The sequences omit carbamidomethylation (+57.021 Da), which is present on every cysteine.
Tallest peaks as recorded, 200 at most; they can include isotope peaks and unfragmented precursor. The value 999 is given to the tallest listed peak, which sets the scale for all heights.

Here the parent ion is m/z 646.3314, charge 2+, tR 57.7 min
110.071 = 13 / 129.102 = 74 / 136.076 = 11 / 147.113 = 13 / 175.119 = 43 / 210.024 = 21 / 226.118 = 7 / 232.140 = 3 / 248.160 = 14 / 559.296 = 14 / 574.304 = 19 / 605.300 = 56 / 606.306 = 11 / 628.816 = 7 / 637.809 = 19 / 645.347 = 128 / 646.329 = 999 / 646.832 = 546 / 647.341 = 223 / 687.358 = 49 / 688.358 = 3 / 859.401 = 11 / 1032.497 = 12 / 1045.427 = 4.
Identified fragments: y1 +R = 175.119; y2 +G = 232.140; y5 +PMV = 559.296; y6 +Q = 687.358; y8 +GD = 859.401; b5 = 605.300; precursor-NH3++ = 637.809; precursor++ = 646.329; QP internal = 226.118; imm(Y) = 136.076; b5 M+1 = 606.306; precursor++ M+1 = 646.832; y6 M+1 = 688.358
Best candidate: LYRGDQPMVGR
How sure: almost certain, 99%
Molecular formula: C55H90N18O16S | Calculated mass: 1290.6503 Da | Mass error: -1.6 ppm | Intensity explained: 77% | Cleavages seen: 5 of 10 | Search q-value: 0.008 | Protein's organism: Pseudomonas putida | Observed mass: 1290.648 Da

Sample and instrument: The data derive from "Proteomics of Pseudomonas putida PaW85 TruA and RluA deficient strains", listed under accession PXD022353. Source species: Pseudomonas putida KT2440. Conditions of this sample: strain: PaW85 (KT2440 isogenic); material: whole cells; genotype: wild type; medium: M9 glucose + casamino acids; time: mid-log phase. Digestion was done with trypsin. Analysis was carried out on LTQ Orbitrap XL.